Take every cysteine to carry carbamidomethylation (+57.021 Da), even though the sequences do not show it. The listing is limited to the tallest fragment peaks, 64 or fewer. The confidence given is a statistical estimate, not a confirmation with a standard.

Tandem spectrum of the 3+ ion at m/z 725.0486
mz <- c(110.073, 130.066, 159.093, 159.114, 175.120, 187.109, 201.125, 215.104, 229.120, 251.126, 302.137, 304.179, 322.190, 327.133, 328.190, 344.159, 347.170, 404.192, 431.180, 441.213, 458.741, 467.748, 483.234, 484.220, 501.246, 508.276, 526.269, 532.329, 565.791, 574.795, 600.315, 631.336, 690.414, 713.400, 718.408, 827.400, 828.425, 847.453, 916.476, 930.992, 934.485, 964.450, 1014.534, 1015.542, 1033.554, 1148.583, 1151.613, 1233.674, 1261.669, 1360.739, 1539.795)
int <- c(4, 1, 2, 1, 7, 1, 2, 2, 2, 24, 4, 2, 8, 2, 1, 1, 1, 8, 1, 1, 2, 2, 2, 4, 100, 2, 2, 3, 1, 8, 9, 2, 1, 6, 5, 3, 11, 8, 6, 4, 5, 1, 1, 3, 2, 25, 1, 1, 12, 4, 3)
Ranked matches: {"[Acetyl]-NRALHPLWESVDLVPGGDR": "99%"}
Modified residues: acetylation on the N-terminus; Precursor mass error: +7.5 ppm; Explained intensity: 67%; Cleavages seen: 10 of 18; Order not shown by the fragments: N1-R2, A3-H5, P6-E9, S10-V11, G17-D18
Fragment assignments: 110.073 imm. H; 159.093 imm. W; 159.114 internal SV-CO; 175.120 y1; 187.109 internal SV; 201.125 internal DL-CO; 215.104 internal VD; 229.120 internal DL; 251.126 y5^2; 302.137 internal SVD; 322.190 internal ALH; 327.133 internal PGGD; 328.190 internal VDL; 347.170 y3; 404.192 y4; 431.180 internal ESVD; 483.234 y5-H2O; 484.220 y5-NH3; 501.246 y5; 526.269 internal PLWE; 600.315 y6; 713.400 y7; 828.425 y8; 930.992 y17^2; 1014.534 y10; 1539.795 y14

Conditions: Sample species: Homo sapiens. Cleaved with trypsin. Spectra were acquired by HCD fragmentation.